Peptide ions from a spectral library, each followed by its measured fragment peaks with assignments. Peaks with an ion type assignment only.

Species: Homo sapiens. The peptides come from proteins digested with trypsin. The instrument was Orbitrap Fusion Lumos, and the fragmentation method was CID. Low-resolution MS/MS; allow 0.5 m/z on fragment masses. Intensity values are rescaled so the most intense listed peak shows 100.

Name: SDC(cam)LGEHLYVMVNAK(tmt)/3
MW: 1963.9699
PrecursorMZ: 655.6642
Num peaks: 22
376.32 66 y1
377.22 14 y1 M+1
396.42 13 y5(2+)
447.34 42 y2
448.32 12 y2 M+1
538.36 27 b9(2+)
543.36 4 y3-H2O
544.34 24 y3-NH3
545.33 5 y3-NH3 M+1
561.34 89 y3
562.35 36 y3 M+1
588.10 32 b10(2+)
643.48 13 y4-NH3 or y9-H2O(2+)
703.18 100 b12(2+)
745.60 11 y11(2+)
759.79 10 b13(2+)
774.51 4 y5-NH3
791.45 7 y5
795.36 9 b14(2+)
1075.51 7 b9
1174.56 9 b10
1305.54 7 b11
Estimated confidence: 0.99

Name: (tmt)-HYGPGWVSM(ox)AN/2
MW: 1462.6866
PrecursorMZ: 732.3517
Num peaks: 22
351.13 3 y3
367.22 10 b1
421.17 3 y4-NH3
438.17 12 y4
502.29 3 a2
513.73 16 b7(2+)
530.32 15 b2
537.31 9 y5
548.32 14 b8-H2O(2+)
587.34 14 b3
621.81 43 b9-H2O(2+)
630.85 44 b9(2+)
666.38 100 b4-H2O or b10(2+)
723.70 77 prec-H2O(2+)
741.39 5 b5
877.45 10 y8
927.51 40 b6
934.44 13 y9
1026.61 77 b7
1095.58 4 b8-H2O
1097.55 9 y10
1113.55 10 b8
Estimated confidence: 0.99